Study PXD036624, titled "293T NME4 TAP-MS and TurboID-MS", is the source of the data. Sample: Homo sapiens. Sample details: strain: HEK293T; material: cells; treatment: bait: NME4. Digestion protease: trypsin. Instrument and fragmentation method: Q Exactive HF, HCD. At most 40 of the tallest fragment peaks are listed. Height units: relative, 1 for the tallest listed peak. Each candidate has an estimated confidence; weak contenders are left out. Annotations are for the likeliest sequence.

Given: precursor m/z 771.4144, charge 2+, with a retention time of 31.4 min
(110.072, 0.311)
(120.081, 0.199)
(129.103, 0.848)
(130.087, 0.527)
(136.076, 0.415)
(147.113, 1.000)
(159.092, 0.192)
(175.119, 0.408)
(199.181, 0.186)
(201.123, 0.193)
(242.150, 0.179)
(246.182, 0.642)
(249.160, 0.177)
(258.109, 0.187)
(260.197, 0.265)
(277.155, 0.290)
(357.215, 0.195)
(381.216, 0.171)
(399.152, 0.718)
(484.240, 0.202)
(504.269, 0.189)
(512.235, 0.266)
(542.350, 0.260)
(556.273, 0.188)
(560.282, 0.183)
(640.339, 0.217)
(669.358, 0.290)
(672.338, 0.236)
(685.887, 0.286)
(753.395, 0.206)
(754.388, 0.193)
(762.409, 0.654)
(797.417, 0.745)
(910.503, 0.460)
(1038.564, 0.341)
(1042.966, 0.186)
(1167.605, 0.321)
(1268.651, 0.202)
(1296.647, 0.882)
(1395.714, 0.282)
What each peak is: none
Rank 1: unidentified